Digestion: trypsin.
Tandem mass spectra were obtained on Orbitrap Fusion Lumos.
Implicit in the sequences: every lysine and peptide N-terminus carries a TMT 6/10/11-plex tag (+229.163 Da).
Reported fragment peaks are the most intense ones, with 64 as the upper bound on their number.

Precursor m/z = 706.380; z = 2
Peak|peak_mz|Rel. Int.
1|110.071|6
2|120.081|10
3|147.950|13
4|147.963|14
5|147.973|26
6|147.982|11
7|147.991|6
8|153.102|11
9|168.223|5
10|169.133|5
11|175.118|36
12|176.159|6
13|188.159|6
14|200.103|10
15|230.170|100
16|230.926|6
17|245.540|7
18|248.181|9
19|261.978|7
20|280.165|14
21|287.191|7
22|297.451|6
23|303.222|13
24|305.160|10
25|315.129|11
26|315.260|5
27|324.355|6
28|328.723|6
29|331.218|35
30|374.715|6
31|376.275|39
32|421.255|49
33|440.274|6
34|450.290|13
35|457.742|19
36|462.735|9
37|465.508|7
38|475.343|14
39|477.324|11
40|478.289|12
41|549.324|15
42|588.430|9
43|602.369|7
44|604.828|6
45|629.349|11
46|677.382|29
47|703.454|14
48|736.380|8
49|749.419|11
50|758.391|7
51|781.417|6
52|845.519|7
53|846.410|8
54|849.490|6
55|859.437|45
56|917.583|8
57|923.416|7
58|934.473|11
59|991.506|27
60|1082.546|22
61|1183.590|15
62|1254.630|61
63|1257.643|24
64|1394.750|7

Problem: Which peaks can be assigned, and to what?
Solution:
m/z 175.12: y1 +R
m/z 421.26: y3 +VF
m/z 934.47: y8
m/z 331.22: b1 +T
m/z 478.29: b2 +F
m/z 549.32: b3 +A
m/z 677.38: b4 +Q
m/z 991.51: b7 +AQD
m/z 305.16: y2-NH3
m/z 846.41: y7-NH3
m/z 303.22: a1
m/z 450.29: a2
m/z 315.13: AQD internal
m/z 120.08: imm F
m/z 230.17: intact tag

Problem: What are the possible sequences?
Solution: TFAQAQDVFR (confident, 98%)

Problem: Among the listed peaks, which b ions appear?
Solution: b1, b2, b3, b4 and b7.